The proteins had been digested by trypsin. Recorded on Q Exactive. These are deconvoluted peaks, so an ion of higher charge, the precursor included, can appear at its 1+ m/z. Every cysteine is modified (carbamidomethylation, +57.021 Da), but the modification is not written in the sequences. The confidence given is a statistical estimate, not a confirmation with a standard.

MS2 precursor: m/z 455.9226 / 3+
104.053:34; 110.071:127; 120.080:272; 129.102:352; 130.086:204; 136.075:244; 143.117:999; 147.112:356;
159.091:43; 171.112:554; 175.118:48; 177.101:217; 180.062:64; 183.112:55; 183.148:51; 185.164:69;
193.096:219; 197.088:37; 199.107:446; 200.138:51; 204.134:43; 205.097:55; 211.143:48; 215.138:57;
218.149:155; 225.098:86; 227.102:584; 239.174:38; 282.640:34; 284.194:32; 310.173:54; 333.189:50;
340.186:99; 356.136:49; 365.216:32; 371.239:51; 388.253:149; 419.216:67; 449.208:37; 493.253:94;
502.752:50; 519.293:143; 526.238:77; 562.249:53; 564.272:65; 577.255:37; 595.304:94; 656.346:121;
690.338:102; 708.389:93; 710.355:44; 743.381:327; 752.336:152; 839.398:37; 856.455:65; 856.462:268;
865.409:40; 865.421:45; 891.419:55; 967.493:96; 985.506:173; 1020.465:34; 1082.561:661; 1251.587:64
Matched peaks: [(147.11, "y1 +K"), (218.15, "y2 +A"), (388.25, "y4 +GL"), (519.29, "y5 +M"), (656.35, "y6 +H"), (743.38, "y7 +S"), (856.46, "y8 +I"), (985.51, "y9 +E"), (493.25, "y9(2+)"), (1082.56, "y10 +P"), (171.11, "b2 +AV"), (284.19, "b3 +I"), (129.10, "y1-H2O"), (130.09, "y1-NH3"), (200.14, "y2-H2O"), (967.49, "y9-H2O"), (143.12, "a2"), (183.15, "int(IP-CO)"), (199.11, "int(PE-CO)"), (211.14, "int(IP)"), (225.10, "int(SH)"), (227.10, "int(PE)"), (340.19, "int(IPE)"), (356.14, "int(SHM)"), (564.27, "int(PEISH)"), (104.05, "M immonium"), (110.07, "H immonium")]
Suggested sequence: AVIPEISHMGLAK - 0.99
Chemical formula: C61H104N16O17S
Calculated monoisotopic mass: 1364.7486 Da
Error: -1.9 ppm
Matched intensity: 69%
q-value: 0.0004
Measured neutral mass: 1364.746 Da